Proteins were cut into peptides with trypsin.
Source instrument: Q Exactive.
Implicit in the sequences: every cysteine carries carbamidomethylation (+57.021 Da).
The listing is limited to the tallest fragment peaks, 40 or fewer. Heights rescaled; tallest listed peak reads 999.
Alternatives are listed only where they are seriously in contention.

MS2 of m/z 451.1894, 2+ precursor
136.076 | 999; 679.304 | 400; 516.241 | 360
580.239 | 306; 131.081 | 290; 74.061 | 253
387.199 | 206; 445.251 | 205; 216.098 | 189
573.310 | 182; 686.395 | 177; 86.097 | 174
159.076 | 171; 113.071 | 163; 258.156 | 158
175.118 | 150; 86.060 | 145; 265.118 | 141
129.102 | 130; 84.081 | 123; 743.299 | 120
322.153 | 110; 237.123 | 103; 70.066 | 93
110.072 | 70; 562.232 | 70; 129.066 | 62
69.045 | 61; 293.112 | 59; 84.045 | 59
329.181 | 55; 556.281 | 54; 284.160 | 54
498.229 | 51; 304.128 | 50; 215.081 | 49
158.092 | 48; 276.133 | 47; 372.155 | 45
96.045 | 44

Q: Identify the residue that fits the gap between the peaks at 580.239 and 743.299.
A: Between the peaks lies a gap of 163.060, matching tyrosine (Y), for which the residue mass is 163.063.

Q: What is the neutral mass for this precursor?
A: That works out to 900.364 Da: (m/z − 1.00728) × 2.

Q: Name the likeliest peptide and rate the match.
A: GTYEEM(ox)R [almost certain, 98%]

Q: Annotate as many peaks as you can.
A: 74.061 is Imm-T, 84.045 is Imm-E-H2O, 131.081 is a2, 136.076 is Imm-Y, 158.092 is y1-NH3, 159.076 is b2, 175.118 is y1, 258.156 is y2-CH4SO, 304.128 is b3-H2O, 322.153 is y2, 372.155 is y5(2+), 387.199 is y3-CH4SO, 516.241 is y4-CH4SO, 562.232 is y4-H2O, 580.239 is y4, 679.304 is y5-CH4SO, 743.299 is y5
Probably mixed in: TNLQAQAR, 2+, precursor 451.25. Ions: 216.098 is b2, 329.181 is b3, 445.251 is y4, 573.310 is y5, 686.395 is y6